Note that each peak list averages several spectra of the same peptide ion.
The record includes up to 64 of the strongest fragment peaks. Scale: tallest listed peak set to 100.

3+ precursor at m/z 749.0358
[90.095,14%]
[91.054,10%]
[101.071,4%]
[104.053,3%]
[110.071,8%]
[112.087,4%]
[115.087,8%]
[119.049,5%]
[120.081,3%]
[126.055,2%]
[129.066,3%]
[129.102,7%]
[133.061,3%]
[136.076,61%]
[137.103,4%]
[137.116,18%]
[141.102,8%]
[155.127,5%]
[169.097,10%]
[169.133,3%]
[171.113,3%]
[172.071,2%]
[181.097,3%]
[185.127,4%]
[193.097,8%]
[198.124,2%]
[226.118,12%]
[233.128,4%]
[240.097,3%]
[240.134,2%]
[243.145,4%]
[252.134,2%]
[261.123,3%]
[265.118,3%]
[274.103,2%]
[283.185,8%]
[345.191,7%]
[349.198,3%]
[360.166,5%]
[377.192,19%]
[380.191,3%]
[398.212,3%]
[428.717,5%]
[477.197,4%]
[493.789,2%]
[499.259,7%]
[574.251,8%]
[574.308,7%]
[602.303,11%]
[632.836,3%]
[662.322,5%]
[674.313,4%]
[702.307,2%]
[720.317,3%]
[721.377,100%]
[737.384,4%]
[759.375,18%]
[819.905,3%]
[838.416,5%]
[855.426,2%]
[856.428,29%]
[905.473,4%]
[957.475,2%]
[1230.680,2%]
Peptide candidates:
* VK[+8.0142]AQGNMPAYGYTPPYTDGAK[+8.0142]: 0.99
Mods: a heavy SILAC label on K2 and a heavy SILAC label on K21
Chemical formula: C88[13C]12H149N21[15N]4O31S
Calculated mass: 2244.0856 Da
Intensity explained: 38%
Organism: Escherichia coli
Order taken from the database: V1-M7, P8-A9, Y10-Y12, G19-A20
Explained peaks:
[90.095,14%] <unassigned>
[91.054,10%] <unassigned>
[101.071,4%] <immonium Q>
[104.053,3%] <immonium M>
[110.071,8%] <unassigned>
[112.087,4%] <unassigned>
[115.087,8%] <unassigned>
[119.049,5%] <unassigned>
[120.081,3%] <unassigned>
[126.055,2%] <unassigned>
[129.066,3%] <unassigned>
[129.102,7%] <unassigned>
[133.061,3%] <unassigned>
[136.076,61%] <immonium Y>
[137.103,4%] <unassigned>
[137.116,18%] <y1-H2O>
[141.102,8%] <unassigned>
[155.127,5%] <y1>
[169.097,10%] <unassigned>
[169.133,3%] <unassigned>
[171.113,3%] <unassigned>
[172.071,2%] <unassigned>
[181.097,3%] <unassigned>
[185.127,4%] <unassigned>
[193.097,8%] <unassigned>
[198.124,2%] <unassigned>
[226.118,12%] <unassigned>
[233.128,4%] <unassigned>
[240.097,3%] <unassigned>
[240.134,2%] <unassigned>
[243.145,4%] <unassigned>
[252.134,2%] <unassigned>
[261.123,3%] <unassigned>
[265.118,3%] <unassigned>
[274.103,2%] <TDG internal>
[283.185,8%] <y3>
[345.191,7%] <unassigned>
[349.198,3%] <unassigned>
[360.166,5%] <unassigned>
[377.192,19%] <unassigned>
[380.191,3%] <y7++>
[398.212,3%] <y4>
[428.717,5%] <y8++>
[477.197,4%] <PYTD internal>
[493.789,2%] <unassigned>
[499.259,7%] <y5>
[574.251,8%] <PPYTD internal>
[574.308,7%] <unassigned>
[602.303,11%] <unassigned>
[632.836,3%] <unassigned>
[662.322,5%] <y6>
[674.313,4%] <unassigned>
[702.307,2%] <unassigned>
[720.317,3%] <unassigned>
[721.377,100%] <unassigned>
[737.384,4%] <b7>
[759.375,18%] <y7>
[819.905,3%] <unassigned>
[838.416,5%] <y8-H2O>
[855.426,2%] <unassigned>
[856.428,29%] <y8>
[905.473,4%] <b9>
[957.475,2%] <y9>
[1230.680,2%] <unassigned>

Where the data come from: Taxonomy: Escherichia coli. Fragmentation type: HCD.